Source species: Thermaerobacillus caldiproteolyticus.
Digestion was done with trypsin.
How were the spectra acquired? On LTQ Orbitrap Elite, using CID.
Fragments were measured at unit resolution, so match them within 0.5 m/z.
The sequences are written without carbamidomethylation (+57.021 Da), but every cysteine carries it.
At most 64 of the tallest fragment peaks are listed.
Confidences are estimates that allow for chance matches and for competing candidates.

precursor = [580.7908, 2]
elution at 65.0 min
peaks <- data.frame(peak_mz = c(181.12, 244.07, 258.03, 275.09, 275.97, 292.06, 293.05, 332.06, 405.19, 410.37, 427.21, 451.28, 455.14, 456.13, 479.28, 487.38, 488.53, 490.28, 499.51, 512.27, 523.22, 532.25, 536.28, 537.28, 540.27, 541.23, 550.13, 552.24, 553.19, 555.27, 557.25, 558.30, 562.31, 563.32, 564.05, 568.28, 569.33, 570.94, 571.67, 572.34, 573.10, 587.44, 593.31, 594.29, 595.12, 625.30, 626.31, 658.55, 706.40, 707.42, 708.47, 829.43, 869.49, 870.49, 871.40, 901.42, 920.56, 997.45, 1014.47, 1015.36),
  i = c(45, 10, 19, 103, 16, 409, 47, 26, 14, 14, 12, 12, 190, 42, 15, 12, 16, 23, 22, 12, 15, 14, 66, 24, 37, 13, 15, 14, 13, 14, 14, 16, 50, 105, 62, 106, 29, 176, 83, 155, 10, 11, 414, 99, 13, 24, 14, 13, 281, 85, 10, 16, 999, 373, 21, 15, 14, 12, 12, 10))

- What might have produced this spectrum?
  #1 YQYLGGFNAK | confident, 99%

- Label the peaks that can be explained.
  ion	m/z
y3 +NAK	332.06
y5 +GF	536.28
y6 +G	593.31
y7 +L	706.40
y8 +Y	869.49
y9 2+ +Q	499.51
b2 +YQ	292.06
b3 +Y	455.14
b4 +L	568.28
b5 +G	625.30
b2-NH3	275.09
a4	540.27
p-H2O 2+	571.67
b3 isotope	456.13
y5 isotope	537.28
b4 isotope	569.33
y6 isotope	594.29
y7 isotope	707.42
y8 isotope	870.49